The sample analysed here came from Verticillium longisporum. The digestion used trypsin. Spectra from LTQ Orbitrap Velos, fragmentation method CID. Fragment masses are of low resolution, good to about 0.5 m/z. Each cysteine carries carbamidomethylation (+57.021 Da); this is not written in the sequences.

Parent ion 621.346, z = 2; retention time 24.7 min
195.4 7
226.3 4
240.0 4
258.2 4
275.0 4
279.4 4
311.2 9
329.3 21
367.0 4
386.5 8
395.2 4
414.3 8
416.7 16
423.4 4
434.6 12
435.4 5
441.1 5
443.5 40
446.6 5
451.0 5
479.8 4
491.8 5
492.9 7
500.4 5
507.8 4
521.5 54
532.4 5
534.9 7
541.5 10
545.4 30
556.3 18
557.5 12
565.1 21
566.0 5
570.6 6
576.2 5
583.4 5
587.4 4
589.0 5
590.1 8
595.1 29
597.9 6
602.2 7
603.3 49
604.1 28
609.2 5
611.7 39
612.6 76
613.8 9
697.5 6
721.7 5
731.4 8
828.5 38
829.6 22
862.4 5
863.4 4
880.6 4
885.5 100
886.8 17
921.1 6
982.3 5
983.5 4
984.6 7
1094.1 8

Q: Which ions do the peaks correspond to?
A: y4 = 545.4 | y6 = 731.4 | y7 = 828.5 | y8 = 885.5 | y8++ = 443.5 | y9 = 984.6 | y9++ = 492.9 | y10++ = 521.5 | y11++ = 565.1 | b3 = 258.2 | b5 = 414.3 | b8 = 697.5 | y8-H2O++ = 434.6 | a4 = 329.3 | parent-H2O++ = 612.6 | y7 isotope = 829.6

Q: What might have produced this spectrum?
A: LSGVGPADELKR (99%)

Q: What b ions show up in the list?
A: b3, b5 and b8.

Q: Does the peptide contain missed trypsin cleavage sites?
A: Number missed: 1, directly after K11.

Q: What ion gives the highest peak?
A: mz=885.5; ion=y8; description=the last 8 residues (GPADELKR), charge 1+